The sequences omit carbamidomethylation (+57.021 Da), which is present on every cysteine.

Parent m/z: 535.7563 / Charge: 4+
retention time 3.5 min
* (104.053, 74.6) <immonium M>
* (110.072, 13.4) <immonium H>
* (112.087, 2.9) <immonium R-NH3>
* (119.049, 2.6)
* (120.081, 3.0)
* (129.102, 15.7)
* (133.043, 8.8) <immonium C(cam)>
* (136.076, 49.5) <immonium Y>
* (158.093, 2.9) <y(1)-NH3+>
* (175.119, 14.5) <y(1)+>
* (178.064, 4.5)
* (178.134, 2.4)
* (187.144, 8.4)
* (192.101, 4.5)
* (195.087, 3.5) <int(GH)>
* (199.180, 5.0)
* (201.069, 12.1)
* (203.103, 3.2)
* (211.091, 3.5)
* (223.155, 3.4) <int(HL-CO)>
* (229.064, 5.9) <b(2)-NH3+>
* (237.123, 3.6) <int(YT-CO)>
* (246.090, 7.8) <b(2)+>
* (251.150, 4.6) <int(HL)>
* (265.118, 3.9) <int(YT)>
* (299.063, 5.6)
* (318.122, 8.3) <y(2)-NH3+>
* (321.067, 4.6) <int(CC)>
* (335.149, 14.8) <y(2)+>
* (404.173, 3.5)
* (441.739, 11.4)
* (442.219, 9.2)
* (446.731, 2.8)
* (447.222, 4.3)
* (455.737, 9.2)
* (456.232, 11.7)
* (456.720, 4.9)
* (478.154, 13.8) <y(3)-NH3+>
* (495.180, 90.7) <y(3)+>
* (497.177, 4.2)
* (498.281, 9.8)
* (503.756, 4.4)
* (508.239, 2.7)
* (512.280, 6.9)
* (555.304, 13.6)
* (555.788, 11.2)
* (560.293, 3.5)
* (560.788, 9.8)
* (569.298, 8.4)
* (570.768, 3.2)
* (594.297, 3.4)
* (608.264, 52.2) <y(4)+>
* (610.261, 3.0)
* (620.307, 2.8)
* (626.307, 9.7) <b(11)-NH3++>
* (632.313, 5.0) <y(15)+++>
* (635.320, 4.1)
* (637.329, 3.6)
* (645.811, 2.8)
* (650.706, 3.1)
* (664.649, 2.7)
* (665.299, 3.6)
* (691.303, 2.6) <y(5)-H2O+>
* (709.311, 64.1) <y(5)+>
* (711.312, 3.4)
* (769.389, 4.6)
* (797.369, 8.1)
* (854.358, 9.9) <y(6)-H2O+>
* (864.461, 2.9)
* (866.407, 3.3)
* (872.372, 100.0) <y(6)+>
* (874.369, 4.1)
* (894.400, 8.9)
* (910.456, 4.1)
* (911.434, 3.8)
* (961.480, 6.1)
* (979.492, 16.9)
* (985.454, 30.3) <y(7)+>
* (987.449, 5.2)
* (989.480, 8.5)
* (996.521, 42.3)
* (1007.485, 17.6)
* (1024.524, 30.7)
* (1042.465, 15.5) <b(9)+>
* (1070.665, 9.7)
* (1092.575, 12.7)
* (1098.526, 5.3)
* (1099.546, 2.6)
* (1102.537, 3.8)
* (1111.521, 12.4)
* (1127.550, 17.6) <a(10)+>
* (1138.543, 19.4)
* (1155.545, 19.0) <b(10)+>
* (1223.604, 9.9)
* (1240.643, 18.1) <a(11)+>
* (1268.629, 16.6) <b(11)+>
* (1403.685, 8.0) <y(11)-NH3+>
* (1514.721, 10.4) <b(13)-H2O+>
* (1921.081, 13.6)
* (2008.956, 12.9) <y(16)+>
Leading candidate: MNGTCRKGHLIYTLCCR
Confidence in the match: probable
Could also be: MNGTCRKGHLLYTLCCR [unlikely]
These differ only by I and L, which have the same mass.
Formula: C87H146N30O25S4; Observed mass: 2138.996 Da; Residues whose order the peaks leave open: G3-H9

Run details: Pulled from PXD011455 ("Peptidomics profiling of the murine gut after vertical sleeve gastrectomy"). Biological source: Mus musculus. Recorded for this sample: extract: 80% acetonitrile supernatant, HLB solid phase extraction, reduced and alkylated peptides. Measurement was carried out with no protease digestion. The mass spectrometer was Q Exactive.